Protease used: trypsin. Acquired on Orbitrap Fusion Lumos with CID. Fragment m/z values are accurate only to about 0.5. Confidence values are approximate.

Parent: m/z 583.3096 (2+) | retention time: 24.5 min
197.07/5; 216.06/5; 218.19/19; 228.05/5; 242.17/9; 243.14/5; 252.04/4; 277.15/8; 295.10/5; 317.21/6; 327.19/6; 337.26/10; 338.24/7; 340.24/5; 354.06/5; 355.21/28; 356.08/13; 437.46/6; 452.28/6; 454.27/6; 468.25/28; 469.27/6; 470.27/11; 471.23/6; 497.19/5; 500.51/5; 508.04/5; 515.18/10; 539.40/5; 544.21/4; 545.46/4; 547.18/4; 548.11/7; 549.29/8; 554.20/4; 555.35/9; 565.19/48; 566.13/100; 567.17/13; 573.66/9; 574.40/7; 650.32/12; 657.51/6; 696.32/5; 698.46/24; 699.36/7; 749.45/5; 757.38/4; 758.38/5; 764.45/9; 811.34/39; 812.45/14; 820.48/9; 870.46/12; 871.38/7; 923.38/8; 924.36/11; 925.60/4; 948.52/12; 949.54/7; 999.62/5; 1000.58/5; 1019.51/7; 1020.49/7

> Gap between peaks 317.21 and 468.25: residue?
The difference is 151.04, which corresponds to cysteine (C) with trioxidation, residue mass 150.99.

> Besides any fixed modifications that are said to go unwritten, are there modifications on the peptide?
Yes, modified as follows: trioxidation on C7.

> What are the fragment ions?
218.19 [y2+], 317.21 [y3+], 468.25 [y4+], 696.32 [y6+], 811.34 [y7+], 924.36 [y8+], 242.17 [b2+], 355.21 [b3+], 470.27 [b4+], 698.46 [b6+], 948.52 [b8+], 337.26 [b3-H2O+], 452.28 [b4-H2O+], 327.19 [a3+], 574.40 [precursor-H2O++], 469.27 [y4+ isotope], 699.36 [b6+ isotope], 812.45 [y7+ isotope], 949.54 [b8+ isotope]

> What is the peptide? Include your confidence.
KILDDIC[Trioxidation]VAK, very likely, 90%

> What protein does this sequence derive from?
Lysine--tRNA ligase (KARS1, Q15046), residues 421 to 430.